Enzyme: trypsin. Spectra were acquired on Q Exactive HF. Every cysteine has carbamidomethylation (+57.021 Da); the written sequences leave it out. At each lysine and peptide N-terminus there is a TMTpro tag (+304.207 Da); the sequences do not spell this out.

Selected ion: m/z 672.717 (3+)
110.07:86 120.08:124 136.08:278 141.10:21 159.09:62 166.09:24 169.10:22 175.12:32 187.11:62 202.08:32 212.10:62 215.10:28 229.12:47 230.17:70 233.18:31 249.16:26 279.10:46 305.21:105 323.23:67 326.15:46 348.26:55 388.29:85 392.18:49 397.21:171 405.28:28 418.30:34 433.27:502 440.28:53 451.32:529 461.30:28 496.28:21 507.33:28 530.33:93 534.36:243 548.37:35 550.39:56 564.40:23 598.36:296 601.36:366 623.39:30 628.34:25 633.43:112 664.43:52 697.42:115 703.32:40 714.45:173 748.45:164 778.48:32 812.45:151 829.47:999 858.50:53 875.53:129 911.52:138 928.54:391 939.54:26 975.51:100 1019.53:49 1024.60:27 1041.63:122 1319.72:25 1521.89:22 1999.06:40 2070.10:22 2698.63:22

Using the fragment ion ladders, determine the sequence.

The neutral mass is 2015.129 Da for the 3+ precursor at m/z 672.717.

y series read C-terminus first; origin at water plus a proton (19.018):
y1 451.32: +432.30 = K(+304.21)
y2 598.36: +147.04 = M(+15.99)
y3 697.42: +99.06 = V
y4 812.45: +115.03 = D
y5 975.51: +163.06 = Y
Step from the final y ion to the whole peptide (MH+): 1040.63 = residues left unassigned

Series: b; read from: N-terminus; start: a proton (1.007):
b1 433.27: +432.26 = Q with the terminal +304.21
b2 530.33: +97.06 = P
b3 601.36: +71.03 = A
b4 714.45: +113.09 = L/I
b5 829.47: +115.02 = D
b6 928.54: +99.07 = V
b7 1041.63: +113.09 = L/I
b9 1319.72: +278.09 = a gap consistent with D + Y, or F + M, or M + M(+15.99)
Spacing between the final b ion and MH+ minus water: 678.41 = residues left unassigned

The assignment is QPALDVLYDVM(+15.99)K, and calculation gives its mass as 2015.126 Da. These steps cannot tell L from I.

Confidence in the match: 99%
Ions assigned: b5+ = 829.47, y1+ = 451.32, b1+ = 433.27, b6+ = 928.54, b3+ = 601.36, y2+ = 598.36, immonium Y = 136.08, y2-CH4SO+ = 534.36, b4+ = 714.45, internal PALD = 397.21, y4-CH4SO+ = 748.45, y4+ = 812.45, b6-NH3+ = 911.52, b7+ = 1041.63, y3+ = 697.42, y3-CH4SO+ = 633.43, intact tag = 305.21, y5+ = 975.51, b2+ = 530.33, internal DV-CO = 187.11, internal LYD = 392.18, internal LD = 229.12, internal YD = 279.10, a1+ = 405.28, internal DV = 215.10, b7-NH3+ = 1024.60, b9+ = 1319.72, internal PA = 169.10, internal PA-CO = 141.10, y10+++ = 496.28